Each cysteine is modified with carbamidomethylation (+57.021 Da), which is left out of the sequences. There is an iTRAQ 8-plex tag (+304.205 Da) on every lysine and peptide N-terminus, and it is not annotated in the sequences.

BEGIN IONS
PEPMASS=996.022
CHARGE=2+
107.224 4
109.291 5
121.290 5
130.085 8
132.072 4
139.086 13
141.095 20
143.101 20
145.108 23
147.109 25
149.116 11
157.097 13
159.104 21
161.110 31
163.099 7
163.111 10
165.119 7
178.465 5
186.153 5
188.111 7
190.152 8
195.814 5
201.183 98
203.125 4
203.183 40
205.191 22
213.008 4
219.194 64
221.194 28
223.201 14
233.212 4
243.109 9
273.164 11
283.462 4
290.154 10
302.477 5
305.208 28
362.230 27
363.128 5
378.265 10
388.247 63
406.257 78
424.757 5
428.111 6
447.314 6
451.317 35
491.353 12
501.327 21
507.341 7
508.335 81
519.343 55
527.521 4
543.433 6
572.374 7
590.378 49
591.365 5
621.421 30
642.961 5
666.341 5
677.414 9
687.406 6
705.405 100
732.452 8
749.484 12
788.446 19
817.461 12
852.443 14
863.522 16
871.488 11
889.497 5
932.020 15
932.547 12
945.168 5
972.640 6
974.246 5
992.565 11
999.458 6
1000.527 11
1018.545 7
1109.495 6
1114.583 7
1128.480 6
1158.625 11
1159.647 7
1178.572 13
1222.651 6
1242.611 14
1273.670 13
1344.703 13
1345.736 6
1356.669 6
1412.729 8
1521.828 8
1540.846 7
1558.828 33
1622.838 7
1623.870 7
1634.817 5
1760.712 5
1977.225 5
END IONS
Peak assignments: y1 +K 451.317, y2 +G 508.335, y3 +L 621.421, y4 +Q 749.484, y5 +N 863.522, y6 +E 992.565, b1 +T 406.257, b2 +L 519.343, b3 +A 590.378, b4 +D 705.405, b5 +M[Oxidation] 852.443, y4-NH3 732.452, b2-H2O 501.327, b3-H2O 572.374, b5-CH4SO 788.446, a1 378.265, a2 491.353, a4 677.414
Top candidate: TLADM[Oxidation]M[Oxidation]ENQLGK (confidence 99%)
Share of listed intensity explained: 35%
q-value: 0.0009
From protein: Dihydrolipoamide acetyltransferase component of pyruvate dehydrogenase complex (PHATRDRAFT_bd1828, B7S3L5)
Location: 463-474
Organism: Phaeodactylum tricornutum
Precursor neutral mass: 1990.029 Da
Order not fixed by the main ion series: none

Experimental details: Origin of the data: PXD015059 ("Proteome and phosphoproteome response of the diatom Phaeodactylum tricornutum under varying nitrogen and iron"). The sample material stems from Phaeodactylum tricornutum. The sample: material: cells. Protease used: trypsin. The data come from LTQ Orbitrap Velos.